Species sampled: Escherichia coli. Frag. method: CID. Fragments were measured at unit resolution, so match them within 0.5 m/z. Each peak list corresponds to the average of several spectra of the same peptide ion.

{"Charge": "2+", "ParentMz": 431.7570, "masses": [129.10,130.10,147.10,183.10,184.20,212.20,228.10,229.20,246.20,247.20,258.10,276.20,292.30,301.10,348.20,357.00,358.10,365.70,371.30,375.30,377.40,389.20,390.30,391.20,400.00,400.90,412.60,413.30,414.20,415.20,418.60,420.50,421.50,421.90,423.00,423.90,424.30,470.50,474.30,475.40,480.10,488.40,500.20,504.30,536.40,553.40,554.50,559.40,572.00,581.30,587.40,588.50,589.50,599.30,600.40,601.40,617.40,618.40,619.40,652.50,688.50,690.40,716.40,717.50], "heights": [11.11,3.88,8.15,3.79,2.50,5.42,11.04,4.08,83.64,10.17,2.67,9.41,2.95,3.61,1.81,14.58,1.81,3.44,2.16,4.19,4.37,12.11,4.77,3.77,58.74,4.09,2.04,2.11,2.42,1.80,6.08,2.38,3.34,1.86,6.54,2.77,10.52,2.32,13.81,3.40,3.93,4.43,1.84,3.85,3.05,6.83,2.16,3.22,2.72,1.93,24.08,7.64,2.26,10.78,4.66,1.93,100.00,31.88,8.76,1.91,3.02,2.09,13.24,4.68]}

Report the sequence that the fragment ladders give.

Charge 2+ and m/z 431.7570 put the neutral mass of the precursor at 861.499 Da.

y ladder, starting at 19.018 for water plus a proton, read from the C-terminus:
y1 147.10: +128.08 = K/Q
y2 246.20: +99.10 = V
y3 375.30: +129.10 = E
y4 474.30: +99.00 = V
y5 587.40: +113.10 = L/I
What remains between the final y ion and the whole peptide (MH+)? 275.11 = a gap (could be F + K/Q, or K/Q + M(+15.99), in either order)

Starting from a proton (1.007), the b series reads from the N-terminus:
b2 276.20: +275.19 = a gap (could be F + K/Q, or K/Q + M(+15.99), in either order)
b3 389.20: +113.00 = L/I
b4 488.40: +99.20 = V
b5 617.40: +129.00 = E
b6 716.40: +99.00 = V
From the last b ion to the whole peptide (MH+, less water): 128.10 = K/Q

Partial sequence: <275.19>LVEV(K/Q). Each L may be isoleucine.

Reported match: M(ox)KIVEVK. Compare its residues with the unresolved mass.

The gap of 275.19 is M(ox)K, calculated 275.130.
Peptide mass: 861.499 Da (calculated).

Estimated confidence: 0.99
Ions assigned: 129.10 y_1-H2O, 147.10 y_1, 228.10 y_2-H2O, 246.20 y_2, 258.10 b_2-H2O, 276.20 b_2, 371.30 b_3-H2O, 375.30 y_3, 389.20 b_3, 474.30 y_4, 475.40 y_4 M+1, 488.40 b_4, 587.40 y_5, 588.50 y_5 M+1, 599.30 b_5-H2O, 617.40 b_5, 618.40 b_5 M+1, 716.40 b_6, 717.50 b_6 M+1